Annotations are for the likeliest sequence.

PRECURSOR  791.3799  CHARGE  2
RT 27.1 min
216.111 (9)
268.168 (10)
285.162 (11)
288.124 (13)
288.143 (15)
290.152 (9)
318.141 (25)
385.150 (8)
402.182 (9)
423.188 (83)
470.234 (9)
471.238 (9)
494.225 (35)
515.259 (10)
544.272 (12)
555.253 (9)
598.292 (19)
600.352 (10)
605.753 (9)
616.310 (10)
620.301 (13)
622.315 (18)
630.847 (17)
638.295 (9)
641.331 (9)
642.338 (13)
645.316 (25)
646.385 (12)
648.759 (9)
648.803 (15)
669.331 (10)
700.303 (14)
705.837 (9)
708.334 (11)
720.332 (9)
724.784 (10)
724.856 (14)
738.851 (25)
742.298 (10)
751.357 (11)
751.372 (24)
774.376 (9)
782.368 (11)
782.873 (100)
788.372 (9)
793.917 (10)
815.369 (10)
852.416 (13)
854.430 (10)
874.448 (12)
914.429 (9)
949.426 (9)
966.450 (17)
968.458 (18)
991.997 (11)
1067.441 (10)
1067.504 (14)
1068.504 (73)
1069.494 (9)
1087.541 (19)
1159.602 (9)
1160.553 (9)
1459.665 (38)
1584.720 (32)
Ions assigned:
y4+ 423.188
y5+ +A 494.225
y6+ +K 622.315
y7+ +E 751.357
y8+ +T 852.416
y9+ +N 966.450
y10+ +T 1067.504
b3+ +WTN 402.182
b4+ +L 515.259
b5+ +T 616.310
b13++ 738.851
y9-NH3+ 949.426
b3-NH3+ 385.150
b5-H2O+ 598.292
b11-NH3++ 620.301
b12-NH3++ 648.803
b13-NH3+ 1459.665
precursor-H2O++ 782.368
precursor-NH3++ 782.873
Call: WTNLTNTEKAPGYS
Posterior probability: 0.99
Mods: none | Chemical formula: C70H104N18O24 | Backbone bonds with an ion: 9 of 13 | From protein: TonB-dependent receptor (CCNA_00210, A0A0H3C4Q2) | Neutral mass: 1580.745 Da

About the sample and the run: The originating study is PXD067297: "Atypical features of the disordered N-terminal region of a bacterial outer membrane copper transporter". Origin (species): Caulobacter vibrioides NA1000. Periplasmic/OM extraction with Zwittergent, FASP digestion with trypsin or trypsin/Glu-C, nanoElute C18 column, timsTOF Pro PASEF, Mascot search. enzyme=trypsin. What were the spectra measured on? timsTOF Pro.